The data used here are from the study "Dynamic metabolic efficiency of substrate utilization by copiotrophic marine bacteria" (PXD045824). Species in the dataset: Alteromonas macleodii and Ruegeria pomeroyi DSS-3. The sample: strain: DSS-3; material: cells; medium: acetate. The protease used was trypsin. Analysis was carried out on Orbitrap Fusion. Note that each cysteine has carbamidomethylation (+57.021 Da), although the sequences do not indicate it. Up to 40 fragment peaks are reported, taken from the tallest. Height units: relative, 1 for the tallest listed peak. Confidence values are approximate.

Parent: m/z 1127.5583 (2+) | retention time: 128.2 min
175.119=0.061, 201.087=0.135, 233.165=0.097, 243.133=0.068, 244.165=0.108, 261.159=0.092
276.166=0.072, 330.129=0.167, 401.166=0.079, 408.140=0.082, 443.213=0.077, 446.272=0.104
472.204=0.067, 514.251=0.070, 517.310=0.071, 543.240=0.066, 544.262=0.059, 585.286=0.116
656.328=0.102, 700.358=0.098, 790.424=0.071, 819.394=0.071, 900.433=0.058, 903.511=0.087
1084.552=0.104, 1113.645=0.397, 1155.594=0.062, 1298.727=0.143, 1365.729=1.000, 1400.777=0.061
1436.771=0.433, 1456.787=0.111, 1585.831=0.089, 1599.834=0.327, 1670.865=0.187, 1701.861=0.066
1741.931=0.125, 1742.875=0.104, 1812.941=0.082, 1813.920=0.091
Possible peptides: {"LFYEDEGTGQPLLCLAGLTR picked at isotope +1": "80%"}
Peak labels:
| m/z | ion |
|---|---|
| 175.119 | y1 |
| 233.165 | a2 |
| 261.159 | b2 |
| 276.166 | y2 |
| 408.140 | int. YED |
| 446.272 | y4 |
| 517.310 | y5 |
| 790.424 | y7 |
| 903.511 | y8 |
| 1113.645 | y10 |
| 1298.727 | y12 |
| 1456.787 | y14 |
| 1585.831 | y15 |